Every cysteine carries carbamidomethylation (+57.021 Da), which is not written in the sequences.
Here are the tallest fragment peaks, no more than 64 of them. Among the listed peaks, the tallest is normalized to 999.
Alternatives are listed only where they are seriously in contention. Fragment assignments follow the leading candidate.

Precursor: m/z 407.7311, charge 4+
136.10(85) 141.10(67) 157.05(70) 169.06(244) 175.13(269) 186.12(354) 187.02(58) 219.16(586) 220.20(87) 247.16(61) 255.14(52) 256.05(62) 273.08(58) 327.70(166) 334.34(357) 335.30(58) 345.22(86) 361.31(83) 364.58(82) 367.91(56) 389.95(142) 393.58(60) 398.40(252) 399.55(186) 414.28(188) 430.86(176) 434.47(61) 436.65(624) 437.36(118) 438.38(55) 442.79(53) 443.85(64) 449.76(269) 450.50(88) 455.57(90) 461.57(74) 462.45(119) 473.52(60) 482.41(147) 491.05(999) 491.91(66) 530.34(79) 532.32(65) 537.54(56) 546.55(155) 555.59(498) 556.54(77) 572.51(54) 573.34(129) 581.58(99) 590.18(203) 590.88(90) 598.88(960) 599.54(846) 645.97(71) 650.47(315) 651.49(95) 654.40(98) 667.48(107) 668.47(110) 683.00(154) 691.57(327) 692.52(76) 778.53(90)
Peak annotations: 491.05 -> y9++; 598.88 -> y11++; 219.16 -> a2; 555.59 -> y10++; 334.34 -> y6++; 691.57 -> y13++; 175.13 -> y1; 398.40 -> y7++; 414.28 -> y4; 327.70 -> y9+++; 462.45 -> y8++; 667.48 -> y6; 157.05 -> y1-H2O; 247.16 -> b2
Leading candidate: FVGQSEGKKPRPAAR (very strong)
Modified residues: none
Formula: C71H118N24O20
Precursor mass error: -0.1 ppm
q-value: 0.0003
From protein: SAFB-like transcription modulator (Sltm, Q8CH25)
Protein's organism: Mus musculus
Neutral mass: 1626.895 Da

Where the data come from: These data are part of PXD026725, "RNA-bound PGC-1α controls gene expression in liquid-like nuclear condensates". Species of origin: Mus musculus. The peptides result from digestion with trypsin. The fragment scans are low resolution (about ±0.5 m/z).